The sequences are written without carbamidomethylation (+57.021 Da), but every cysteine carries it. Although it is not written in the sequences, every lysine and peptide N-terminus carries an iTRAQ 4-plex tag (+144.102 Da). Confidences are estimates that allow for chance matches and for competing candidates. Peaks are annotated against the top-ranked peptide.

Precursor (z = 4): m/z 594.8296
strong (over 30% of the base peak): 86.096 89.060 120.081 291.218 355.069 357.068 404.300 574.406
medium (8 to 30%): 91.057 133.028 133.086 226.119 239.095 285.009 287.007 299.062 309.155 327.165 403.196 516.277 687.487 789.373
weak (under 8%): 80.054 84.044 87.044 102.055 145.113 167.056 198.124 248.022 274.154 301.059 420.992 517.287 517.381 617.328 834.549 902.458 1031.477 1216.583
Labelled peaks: 291.218 (y1 +K); 404.300 (y2 +L); 517.381 (y3 +L); 574.406 (y4 +G); 687.487 (y5 +I); 834.549 (y6 +F); 274.154 (b1 +E); 403.196 (b2 +E); 516.277 (b3 +I); 617.328 (b4 +T); 789.373 (b6 +DG); 902.458 (b7 +L); 1216.583 (b10 +ENA); 198.124 (internal-PQ-CO); 226.119 (internal-PQ); 309.155 (internal-PQT-H2O); 327.165 (internal-PQT); 84.044 (imm(E-H2O)); 86.096 (imm(L/I)); 102.055 (imm(E)); 120.081 (imm(F))
Putative peptide: EEITDGLENAPQTFIGLLK [0.99]
Chemical formula: C101[13C]6H174N24[15N]2O34
Error: +2.7 ppm
Explained intensity: 61%
Backbone bonds with an ion: 13 of 18
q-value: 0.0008
Order not fixed by the main ion series: D5-G6, E8-A10, P11-T13

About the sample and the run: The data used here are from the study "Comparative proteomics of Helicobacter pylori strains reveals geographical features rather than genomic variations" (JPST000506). The sample was digested using trypsin.